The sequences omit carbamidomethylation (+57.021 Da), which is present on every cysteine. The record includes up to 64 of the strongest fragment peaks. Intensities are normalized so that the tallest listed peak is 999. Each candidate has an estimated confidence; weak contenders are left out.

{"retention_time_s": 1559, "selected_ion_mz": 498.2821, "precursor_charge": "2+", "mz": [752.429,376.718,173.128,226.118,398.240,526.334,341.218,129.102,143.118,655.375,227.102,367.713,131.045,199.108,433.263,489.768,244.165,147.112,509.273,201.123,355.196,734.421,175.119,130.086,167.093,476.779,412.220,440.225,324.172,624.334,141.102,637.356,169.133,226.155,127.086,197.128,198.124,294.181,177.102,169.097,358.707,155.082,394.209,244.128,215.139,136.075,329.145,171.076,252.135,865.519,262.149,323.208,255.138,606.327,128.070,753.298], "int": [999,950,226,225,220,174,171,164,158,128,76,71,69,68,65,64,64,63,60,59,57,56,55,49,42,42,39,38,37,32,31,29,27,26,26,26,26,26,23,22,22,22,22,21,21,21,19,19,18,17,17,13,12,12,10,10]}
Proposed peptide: [Carbamyl]-SLPEKGPPK (0.90)
Calculated monoisotopic mass: 994.5447 Da
Error: +4.9 ppm
Matched intensity: 79%
Bond coverage: 8 of 8
Source protein: Filensin (BFSP1, Q12934)
Residues whose order the peaks leave open: none
Annotated peaks:
147.11	y_1
244.17	y_2
341.22	y_3
398.24	y_4
526.33	y_5
655.38	y_6
752.43	y_7
376.72	y_7^2
865.52	y_8
433.26	y_8^2
131.05	b_1
244.13	b_2
129.10	y_1-H2O
130.09	y_1-NH3
226.16	y_2-H2O
323.21	y_3-H2O
734.42	y_7-H2O
367.71	y_7-H2O^2
226.12	b_2-H2O
489.77	p-NH3^2
127.09	int(GP-CO)
155.08	int(GP)
199.11	int(PE-CO)
227.10	int(PE)
252.14	int(GPP)
355.20	int(PEK)
412.22	int(PEKG)
509.27	int(PEKGP)
606.33	int(PEKGPP)

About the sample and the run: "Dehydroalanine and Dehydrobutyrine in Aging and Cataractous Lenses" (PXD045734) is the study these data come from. The specimen is from Homo sapiens. Conditions of this sample: material: lens fiber cells; extract: urea-insoluble fraction; lens region: cortex. Proteins were subjected to digestion with trypsin. For these measurements the instrument was Q Exactive and fragmentation was done by HCD.